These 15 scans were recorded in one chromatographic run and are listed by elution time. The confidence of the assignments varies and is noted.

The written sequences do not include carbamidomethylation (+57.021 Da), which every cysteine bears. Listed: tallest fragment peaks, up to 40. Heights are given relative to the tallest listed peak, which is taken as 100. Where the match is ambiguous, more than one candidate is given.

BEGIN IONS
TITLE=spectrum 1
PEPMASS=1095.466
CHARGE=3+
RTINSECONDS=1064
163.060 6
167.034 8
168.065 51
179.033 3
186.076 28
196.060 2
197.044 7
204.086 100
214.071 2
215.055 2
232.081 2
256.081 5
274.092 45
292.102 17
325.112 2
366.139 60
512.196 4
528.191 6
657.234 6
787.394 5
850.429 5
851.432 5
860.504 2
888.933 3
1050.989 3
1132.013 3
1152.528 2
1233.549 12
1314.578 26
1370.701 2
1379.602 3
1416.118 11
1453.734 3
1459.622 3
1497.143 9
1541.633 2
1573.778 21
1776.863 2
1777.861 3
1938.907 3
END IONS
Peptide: no confident match
Neutral mass: 3283.376 Da

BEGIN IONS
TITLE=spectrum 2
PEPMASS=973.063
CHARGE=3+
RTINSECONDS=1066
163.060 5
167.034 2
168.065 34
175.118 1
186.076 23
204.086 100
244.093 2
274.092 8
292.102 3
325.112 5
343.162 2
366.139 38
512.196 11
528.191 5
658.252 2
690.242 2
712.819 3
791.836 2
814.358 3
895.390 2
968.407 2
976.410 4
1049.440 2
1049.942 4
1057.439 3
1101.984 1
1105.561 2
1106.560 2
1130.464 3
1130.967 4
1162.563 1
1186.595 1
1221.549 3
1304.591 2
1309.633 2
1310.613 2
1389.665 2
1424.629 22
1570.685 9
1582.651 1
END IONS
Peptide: DAGVVCTN[+1694.6027]ETR at M+1 (highly likely, 90%)
Neutral mass: 2916.167 Da (M+1 peak)
Order not fixed by the main ion series: D1-G3, V5-T10
Fragment ions:
HexNAc oxonium: 204.086
HexHexNAc oxonium: 366.139
HexNAc-2H2O oxonium: 168.065
HexNAc-H2O oxonium: 186.076
Y1: 1424.629
HexHexNAcFuc oxonium: 512.196
Y1+Fuc: 1570.685
NeuAc-H2O oxonium: 274.092
Hex2HexNAc oxonium: 528.191
Y4^2: 976.410
Y5^2: 1057.439
Y1^2: 712.819
NeuAc oxonium: 292.102
Y0: 1221.549
Y2^2: 814.358
b3: 244.093
b4: 343.162
Y3^2: 895.390
y1: 175.118

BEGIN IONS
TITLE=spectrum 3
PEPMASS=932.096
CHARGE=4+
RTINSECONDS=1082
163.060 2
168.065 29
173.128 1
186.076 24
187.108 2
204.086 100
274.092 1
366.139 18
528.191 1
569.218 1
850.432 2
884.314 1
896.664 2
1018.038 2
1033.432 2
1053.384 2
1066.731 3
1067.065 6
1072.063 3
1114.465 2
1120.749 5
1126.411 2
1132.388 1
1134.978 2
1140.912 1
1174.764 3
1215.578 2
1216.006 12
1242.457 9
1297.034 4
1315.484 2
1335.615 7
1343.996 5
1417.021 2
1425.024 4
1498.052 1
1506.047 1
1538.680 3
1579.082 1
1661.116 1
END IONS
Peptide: unidentified
Neutral mass: 3724.355 Da

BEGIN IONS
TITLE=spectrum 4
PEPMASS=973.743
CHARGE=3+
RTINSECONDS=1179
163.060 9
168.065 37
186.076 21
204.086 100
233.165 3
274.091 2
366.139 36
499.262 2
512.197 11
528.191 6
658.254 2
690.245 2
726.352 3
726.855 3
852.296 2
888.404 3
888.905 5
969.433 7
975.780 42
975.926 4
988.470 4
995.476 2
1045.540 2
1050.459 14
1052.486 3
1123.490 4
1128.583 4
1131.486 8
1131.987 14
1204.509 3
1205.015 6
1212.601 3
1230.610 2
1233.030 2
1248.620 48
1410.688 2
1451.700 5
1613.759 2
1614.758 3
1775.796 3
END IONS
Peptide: not identified
Neutral mass: 2918.207 Da

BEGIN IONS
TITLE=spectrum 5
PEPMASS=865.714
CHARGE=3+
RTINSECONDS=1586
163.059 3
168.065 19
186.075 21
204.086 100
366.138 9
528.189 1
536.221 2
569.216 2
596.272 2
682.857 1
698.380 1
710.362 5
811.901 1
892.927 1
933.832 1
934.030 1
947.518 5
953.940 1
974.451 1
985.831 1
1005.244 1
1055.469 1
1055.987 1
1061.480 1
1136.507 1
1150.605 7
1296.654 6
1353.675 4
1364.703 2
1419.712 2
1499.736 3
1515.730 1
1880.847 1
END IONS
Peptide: none found
Neutral mass: 2594.120 Da

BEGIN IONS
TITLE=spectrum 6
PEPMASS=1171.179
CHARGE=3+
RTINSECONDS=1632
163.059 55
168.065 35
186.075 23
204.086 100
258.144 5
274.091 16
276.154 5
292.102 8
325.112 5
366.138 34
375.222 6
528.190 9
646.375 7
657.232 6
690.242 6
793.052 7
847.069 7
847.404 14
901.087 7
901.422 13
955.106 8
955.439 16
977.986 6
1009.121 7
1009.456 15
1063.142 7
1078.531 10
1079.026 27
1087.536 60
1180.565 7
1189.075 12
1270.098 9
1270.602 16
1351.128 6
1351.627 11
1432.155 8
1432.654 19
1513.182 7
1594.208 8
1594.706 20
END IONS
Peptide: unassigned
Neutral mass: 3510.515 Da

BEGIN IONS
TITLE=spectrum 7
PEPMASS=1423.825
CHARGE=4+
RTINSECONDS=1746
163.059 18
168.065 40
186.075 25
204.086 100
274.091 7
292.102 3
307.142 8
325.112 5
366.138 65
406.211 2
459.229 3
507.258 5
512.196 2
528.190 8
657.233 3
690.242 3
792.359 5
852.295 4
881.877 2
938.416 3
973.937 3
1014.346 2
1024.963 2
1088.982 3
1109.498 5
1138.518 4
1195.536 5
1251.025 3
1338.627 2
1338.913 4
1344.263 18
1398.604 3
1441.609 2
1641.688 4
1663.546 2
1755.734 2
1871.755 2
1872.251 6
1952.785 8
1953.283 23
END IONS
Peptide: no reliable match
Neutral mass: 5691.271 Da

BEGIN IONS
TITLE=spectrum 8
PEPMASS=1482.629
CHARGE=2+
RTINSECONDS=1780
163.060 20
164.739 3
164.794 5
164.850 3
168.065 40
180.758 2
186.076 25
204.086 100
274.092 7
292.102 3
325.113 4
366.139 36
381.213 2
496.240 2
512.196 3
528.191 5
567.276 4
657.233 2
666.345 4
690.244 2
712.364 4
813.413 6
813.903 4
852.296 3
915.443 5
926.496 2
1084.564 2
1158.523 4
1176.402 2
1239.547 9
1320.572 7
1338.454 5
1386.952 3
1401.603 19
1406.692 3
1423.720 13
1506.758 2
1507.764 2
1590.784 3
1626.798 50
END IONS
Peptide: AGPNGTLFVADAYK with an N-glycan of about 1541 Da, composition not settled (highly likely, 90%)
Neutral mass: 2963.243 Da
Fragment ions:
HexNAc oxonium: 204.086
Y1: 1626.798
HexNAc-2H2O oxonium: 168.065
HexHexNAc oxonium: 366.139
HexNAc-H2O oxonium: 186.076
Y0: 1423.720
y7: 813.413
Hex2HexNAc oxonium: 528.191
Y2^2: 915.443
Y1^2: 813.903
y5: 567.276
Y5^2: 1158.523
Y0^2: 712.364
y6: 666.345
y8: 926.496
y3: 381.213
y10: 1084.564
y4: 496.240

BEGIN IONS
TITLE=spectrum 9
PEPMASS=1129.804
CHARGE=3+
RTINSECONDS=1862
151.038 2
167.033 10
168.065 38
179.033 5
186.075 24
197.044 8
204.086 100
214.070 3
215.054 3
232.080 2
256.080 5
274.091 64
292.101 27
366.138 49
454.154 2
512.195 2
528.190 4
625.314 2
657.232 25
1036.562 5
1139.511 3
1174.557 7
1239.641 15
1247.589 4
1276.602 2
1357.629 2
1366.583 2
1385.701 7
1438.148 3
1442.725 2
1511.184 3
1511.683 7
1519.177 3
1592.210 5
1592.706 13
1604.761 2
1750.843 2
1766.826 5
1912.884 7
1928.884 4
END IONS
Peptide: no confident match
Neutral mass: 3386.390 Da

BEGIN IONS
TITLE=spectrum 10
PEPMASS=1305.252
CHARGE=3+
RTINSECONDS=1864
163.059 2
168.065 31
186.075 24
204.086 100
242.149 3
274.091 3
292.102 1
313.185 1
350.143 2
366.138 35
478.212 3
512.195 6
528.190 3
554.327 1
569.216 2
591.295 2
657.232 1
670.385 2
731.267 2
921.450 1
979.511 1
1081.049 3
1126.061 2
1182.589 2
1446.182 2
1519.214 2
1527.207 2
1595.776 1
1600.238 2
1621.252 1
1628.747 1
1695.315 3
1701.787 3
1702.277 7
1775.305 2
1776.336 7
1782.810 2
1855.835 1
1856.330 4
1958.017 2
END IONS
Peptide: LQLQALQQNGSSVLSEDK with an N-glycan of about 1956 Da, composition not settled (highly likely, 90%)
Neutral mass: 3912.734 Da
Fragment ions:
HexNAc oxonium: 204.086
HexHexNAc oxonium: 366.138
HexNAc-2H2O oxonium: 168.065
HexNAc-H2O oxonium: 186.075
HexHexNAcFuc oxonium: 512.195
Y1^2: 1081.049
b2: 242.149
Hex2HexNAc oxonium: 528.190
y4: 478.212
Y0: 1958.017
y5: 591.295
Y2^2: 1182.589
y9: 921.450
b5: 554.327
Y0^2: 979.511
LQA internal: 313.185

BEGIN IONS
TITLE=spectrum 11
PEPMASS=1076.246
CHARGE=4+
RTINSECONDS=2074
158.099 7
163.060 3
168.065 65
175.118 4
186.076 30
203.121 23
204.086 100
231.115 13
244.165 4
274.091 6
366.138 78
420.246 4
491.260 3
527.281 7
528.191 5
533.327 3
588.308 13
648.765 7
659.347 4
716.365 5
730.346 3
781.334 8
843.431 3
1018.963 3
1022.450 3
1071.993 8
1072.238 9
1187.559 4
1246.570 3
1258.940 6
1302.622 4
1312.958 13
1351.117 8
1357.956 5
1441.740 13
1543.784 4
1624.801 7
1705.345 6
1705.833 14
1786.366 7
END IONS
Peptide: unassigned
Neutral mass: 4300.955 Da

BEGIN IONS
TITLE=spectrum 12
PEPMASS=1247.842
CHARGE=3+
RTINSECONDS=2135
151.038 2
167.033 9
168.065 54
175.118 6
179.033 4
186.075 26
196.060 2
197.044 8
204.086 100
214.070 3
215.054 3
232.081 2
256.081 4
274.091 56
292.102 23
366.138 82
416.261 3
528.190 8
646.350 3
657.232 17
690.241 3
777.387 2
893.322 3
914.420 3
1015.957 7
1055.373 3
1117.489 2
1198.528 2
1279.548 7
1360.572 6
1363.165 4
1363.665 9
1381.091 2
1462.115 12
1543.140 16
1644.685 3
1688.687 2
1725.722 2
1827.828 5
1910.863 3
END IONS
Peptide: GTFTDCALAN[+1913.6770]MTEQIR (highly likely, 90%)
Neutral mass: 3740.504 Da
Order not fixed by the main ion series: G1-N10, T12-E13, Q14-I15
Fragment ions:
HexNAc oxonium: 204.086
HexHexNAc oxonium: 366.138
NeuAc-H2O oxonium: 274.091
HexNAc-2H2O oxonium: 168.065
HexNAc-H2O oxonium: 186.075
NeuAc oxonium: 292.102
HexHexNAcNeuAc oxonium: 657.232
Hex2HexNAc oxonium: 528.190
Y4^2: 1279.548
Y1^2: 1015.957
y1: 175.118
Y5^2: 1360.572
Y0: 1827.828
y5: 646.350
y3: 416.261
Y0^2: 914.420
Y3^2: 1198.528
y6: 777.387
Y2^2: 1117.489

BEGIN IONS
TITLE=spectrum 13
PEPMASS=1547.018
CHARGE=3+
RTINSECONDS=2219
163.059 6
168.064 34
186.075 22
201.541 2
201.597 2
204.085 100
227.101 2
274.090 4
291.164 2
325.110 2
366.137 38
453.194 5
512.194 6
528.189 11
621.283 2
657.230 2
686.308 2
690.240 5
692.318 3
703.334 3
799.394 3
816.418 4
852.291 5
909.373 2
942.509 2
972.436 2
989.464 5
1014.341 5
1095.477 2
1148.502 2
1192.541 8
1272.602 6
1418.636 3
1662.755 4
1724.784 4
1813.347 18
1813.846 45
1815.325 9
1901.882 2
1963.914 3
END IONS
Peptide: unknown
Neutral mass: 4638.032 Da

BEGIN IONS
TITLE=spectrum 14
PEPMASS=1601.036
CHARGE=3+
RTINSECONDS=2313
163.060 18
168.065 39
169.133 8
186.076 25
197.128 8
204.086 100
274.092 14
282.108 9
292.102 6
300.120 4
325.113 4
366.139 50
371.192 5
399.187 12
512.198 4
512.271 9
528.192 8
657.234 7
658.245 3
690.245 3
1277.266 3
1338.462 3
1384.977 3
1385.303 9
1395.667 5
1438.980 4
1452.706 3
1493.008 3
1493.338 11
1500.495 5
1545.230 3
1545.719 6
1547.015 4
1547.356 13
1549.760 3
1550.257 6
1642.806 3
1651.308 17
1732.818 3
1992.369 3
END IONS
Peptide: not identified
Neutral mass: 4800.086 Da

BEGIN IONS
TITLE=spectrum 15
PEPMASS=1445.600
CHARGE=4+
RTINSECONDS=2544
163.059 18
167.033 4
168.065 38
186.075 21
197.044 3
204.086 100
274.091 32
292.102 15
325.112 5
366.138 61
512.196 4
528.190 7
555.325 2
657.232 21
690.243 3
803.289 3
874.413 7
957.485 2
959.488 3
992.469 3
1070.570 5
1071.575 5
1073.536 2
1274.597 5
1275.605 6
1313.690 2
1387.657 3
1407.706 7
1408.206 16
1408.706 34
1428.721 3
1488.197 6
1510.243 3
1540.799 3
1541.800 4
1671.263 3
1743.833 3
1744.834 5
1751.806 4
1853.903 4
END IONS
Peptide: unknown
Neutral mass: 5778.371 Da

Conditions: Protease: trypsin. Fragmentation method: HCD.